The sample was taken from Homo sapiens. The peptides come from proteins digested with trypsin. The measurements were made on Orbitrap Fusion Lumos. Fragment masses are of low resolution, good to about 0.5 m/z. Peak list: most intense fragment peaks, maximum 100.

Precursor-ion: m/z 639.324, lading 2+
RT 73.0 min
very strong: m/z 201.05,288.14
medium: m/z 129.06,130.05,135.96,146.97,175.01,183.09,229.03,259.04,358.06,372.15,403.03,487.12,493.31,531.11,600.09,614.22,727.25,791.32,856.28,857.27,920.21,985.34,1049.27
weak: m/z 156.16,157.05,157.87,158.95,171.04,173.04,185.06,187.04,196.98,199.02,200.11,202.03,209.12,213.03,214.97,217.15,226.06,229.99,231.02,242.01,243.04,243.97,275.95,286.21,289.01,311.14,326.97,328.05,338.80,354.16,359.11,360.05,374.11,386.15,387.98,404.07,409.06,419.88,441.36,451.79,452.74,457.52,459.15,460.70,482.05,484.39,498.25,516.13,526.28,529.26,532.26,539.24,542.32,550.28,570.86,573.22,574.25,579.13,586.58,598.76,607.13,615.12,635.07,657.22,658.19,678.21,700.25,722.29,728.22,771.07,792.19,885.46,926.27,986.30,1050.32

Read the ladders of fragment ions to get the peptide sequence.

In neutral form, the 2+ precursor at m/z 639.324 has a mass of 1276.633 Da.

With water plus a proton (19.018) as the starting point, the y ladder from the C-terminus reads:
y1 175.01: +155.99 = R
y2 288.14: +113.13 = L/I
y3 403.03: +114.89 = D
y4 531.11: +128.08 = K/Q
y5 678.21: +147.10 = maybe F, or M(+15.99)
y6 791.32: +113.11 = L/I
y8 1049.27: +257.95 = maybe E + E
Last y ion to MH+: 228.37 = perhaps D + L/I, or E + V, or M + P, or N + N (order unknown)

b ions in order from the N-terminus, measured from a proton (1.007):
b2 229.03: +228.02 = perhaps D + L/I, or E + V, or M + P, or N + N (order unknown)
b3 358.06: +129.03 = E
b4 487.12: +129.06 = E
b5 600.09: +112.97 = L/I

What the steps support is [gap 228.02]EEL[gap 147.10](K/Q)DLR; they leave the rest open. Mass does not tell L from I, so L stands for either.

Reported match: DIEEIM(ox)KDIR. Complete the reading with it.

- DI: calculated 228.111, observed 228.02
- M(ox): calculated 147.035, observed 147.10
The peptide's calculated mass is 1276.633 Da.

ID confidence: 99%
What each peak is: 175.01 y1 | 288.14 y2 | 403.03 y3 | 531.11 y4 | 678.21 y5 | 791.32 y6 | 1049.27 y8 | 229.03 b2 | 358.06 b3 | 487.12 b4 | 600.09 b5 | 157.05 y1-18 | 386.15 y3-17 | 201.05 a2 | 459.15 a4 | 792.19 y6 isotope | 1050.32 y8 isotope